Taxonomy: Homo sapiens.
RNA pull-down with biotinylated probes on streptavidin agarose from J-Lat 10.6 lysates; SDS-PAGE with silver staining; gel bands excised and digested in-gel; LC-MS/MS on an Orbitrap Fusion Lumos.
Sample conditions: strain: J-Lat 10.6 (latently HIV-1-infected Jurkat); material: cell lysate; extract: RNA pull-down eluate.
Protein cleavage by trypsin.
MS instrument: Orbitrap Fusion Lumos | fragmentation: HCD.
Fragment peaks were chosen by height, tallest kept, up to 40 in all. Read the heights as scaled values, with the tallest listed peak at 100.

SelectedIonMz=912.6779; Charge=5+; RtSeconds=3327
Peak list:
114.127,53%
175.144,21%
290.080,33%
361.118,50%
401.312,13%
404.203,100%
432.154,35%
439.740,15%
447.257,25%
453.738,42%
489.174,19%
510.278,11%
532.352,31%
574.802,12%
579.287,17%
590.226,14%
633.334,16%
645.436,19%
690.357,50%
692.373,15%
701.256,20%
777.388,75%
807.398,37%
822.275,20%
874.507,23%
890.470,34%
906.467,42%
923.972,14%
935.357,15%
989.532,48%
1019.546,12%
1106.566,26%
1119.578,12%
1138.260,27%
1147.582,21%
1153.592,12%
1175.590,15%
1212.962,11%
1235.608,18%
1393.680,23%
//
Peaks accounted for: 175.14 y1 +K[+28.0313], 401.31 y3 +LI, 532.35 y4 +M, 645.44 y5 +I, 874.51 y7 +ND, 989.53 y8 +D, 923.97 y16^2+, 579.29 b5, 692.37 b6 +I, 807.40 b7 +D, 404.20 b7^2+, 906.47 b8 +V, 453.74 b8^2+, 1019.55 b9 +L, 510.28 b9^2+, 574.80 b10^2+ +E, 1119.58 b30^3+, 114.13 a1
Sequence: [+28.0313]-LGEHNIDVLEGNEQFINAAK[+28.0313]IITHPNFNGNTLDNDIMLIK[+28.0313]
Chance of being right: 40%
Other contenders: none of these, probability 60%
Precursor neutral mass: 4558.353 Da